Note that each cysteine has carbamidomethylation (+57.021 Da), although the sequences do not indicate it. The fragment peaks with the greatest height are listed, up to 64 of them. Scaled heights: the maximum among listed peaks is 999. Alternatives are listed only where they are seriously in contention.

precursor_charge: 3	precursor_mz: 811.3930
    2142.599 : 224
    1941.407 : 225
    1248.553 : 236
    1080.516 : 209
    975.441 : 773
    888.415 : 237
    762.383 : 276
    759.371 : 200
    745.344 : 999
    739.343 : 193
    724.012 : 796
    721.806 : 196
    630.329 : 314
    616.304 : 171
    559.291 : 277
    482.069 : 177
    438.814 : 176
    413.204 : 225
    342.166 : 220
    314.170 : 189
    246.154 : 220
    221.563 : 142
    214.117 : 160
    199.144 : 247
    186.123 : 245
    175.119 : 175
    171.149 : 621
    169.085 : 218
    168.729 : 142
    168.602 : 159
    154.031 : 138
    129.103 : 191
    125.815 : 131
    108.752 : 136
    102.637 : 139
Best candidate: VVPPASNMLKM[Oxidation]SWSEEAAQNAR (0.45); else VVPPASNM[Oxidation]LKMSWSEEAAQNAR (0.45)
The site of the modification is ambiguous.
Source protein: Cysteine-rich secretory protein 1 (CRISP1, P54107); Protein's organism: Homo sapiens; Neutral mass: 2431.157 Da
Peak annotations, taking the likeliest candidate: a2 = 171.149 | y1 = 175.119 | b2 = 199.144 | y2 = 246.154 | y5 = 559.291 | y6 = 630.329 | y20^3 = 745.344 | y7 = 759.371 | y8 = 888.415 | y9 = 975.441 | y11 = 1248.553

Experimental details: Sample species: Homo sapiens. Sample conditions: material: ejaculated spermatozoa. The protease here was trypsin. The peptide ions were fragmented by HCD.